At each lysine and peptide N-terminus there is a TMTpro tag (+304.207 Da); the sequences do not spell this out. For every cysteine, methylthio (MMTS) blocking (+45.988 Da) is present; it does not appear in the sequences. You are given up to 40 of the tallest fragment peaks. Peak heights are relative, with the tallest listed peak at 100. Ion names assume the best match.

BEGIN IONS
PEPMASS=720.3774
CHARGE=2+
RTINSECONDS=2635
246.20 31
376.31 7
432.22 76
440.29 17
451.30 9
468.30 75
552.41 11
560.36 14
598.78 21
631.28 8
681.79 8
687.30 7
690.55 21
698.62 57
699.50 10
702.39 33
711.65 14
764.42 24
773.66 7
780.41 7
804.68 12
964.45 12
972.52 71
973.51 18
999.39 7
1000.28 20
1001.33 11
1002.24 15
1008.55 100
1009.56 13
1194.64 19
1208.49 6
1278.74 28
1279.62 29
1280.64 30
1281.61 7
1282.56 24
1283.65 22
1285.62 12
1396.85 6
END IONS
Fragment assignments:
246.20,y2
432.22,y4
972.52,y9
468.30,b1
780.41,b4
1008.55,b6
1194.64,b8
440.29,a1
711.65,parent-H2O^2+
973.51,y9 isotope
1009.56,b6 isotope
Leading candidate: YPSQLDGEAR (confidence 0.90)
Mods: only the fixed ones | Precursor error: +1.8 ppm | Share of listed intensity explained: 48% | Cleavages seen: 4 of 9 | Protein: USP6 N-terminal-like protein (USP6NL, Q92738) | Location: 615-624 | Neutral mass: 1438.740 Da | Order taken from the database: P2-Q4, L5-D6, G7-E8, A9-R10

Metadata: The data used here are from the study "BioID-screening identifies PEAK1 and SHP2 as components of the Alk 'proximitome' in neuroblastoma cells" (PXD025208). The sample was taken from Homo sapiens. Recorded for this sample: strain: neuroblastoma cell line expressing inducible ALK-BirA*; material: cells; extract: streptavidin pull-down of biotinylated proteins. Enzymatic digestion was performed using trypsin. The instrument in this experiment was Orbitrap Fusion Lumos; ions were fragmented by CID. Low-resolution MS/MS; allow 0.5 m/z on fragment masses.